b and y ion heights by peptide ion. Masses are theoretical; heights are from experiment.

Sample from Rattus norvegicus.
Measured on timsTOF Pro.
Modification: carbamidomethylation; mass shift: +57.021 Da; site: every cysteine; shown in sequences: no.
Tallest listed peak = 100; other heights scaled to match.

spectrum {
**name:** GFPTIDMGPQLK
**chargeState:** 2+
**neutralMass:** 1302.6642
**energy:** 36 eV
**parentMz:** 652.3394
mz int annotation
542.330 51 y5
673.370 100 y6
788.397 86 y7
901.481 65 y8
916.423 28 b9
1002.529 41 y9
1044.482 53 b10
1099.582 55 y10
1157.566 67 b11
}

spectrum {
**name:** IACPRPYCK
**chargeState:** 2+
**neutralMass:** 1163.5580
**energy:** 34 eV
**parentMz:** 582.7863
mz int annotation
307.143 55 y2
345.159 82 b3
598.313 74 b5
695.366 36 b6
723.361 29 y5
820.413 100 y6
858.429 34 b7
980.444 59 y7
1018.460 48 b8
1051.481 32 y8
}

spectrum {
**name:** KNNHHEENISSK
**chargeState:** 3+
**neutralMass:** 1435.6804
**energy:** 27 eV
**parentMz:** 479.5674
mz int annotation
234.145 40 y2
316.157 29 b5^2
321.177 31 y3
445.199 63 b7^2
472.228 46 y8^2
494.247 54 b4
502.221 34 b8^2
540.757 94 y9^2
548.304 44 y5
558.763 43 b9^2
597.779 76 y10^2
602.279 30 b10^2
631.306 38 b5
645.795 30 b11^2
654.800 100 y11^2
677.346 56 y6
806.389 61 y7
943.448 22 y8
1003.434 23 b8
}

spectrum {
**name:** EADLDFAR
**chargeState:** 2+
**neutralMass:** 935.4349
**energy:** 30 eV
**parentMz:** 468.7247
mz int annotation
246.156 82 y2
393.224 73 y3
508.251 100 y4
621.336 72 y5
691.293 23 b6
736.362 64 y6
807.400 34 y7
}

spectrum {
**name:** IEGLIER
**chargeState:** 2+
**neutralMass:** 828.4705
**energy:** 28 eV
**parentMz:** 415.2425
mz int annotation
243.134 19 b2
300.155 27 b3
304.162 53 y2
413.239 24 b4
417.246 44 y3
526.324 17 b5
530.330 43 y4
587.351 90 y5
655.366 9 b6
716.394 100 y6
}

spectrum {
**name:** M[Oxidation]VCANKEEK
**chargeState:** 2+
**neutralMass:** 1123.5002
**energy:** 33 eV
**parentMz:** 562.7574
mz int annotation
478.179 74 b4
533.293 37 y4
718.373 100 y6
849.359 43 b7
878.404 98 y7
977.472 52 y8
978.402 40 b8
}

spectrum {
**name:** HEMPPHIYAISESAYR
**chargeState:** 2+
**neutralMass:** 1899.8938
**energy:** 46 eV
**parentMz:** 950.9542
mz int annotation
398.149 100 b3
825.410 72 y7
842.398 47 b7
1059.510 44 y9
1503.759 41 y13
1634.800 62 y14
}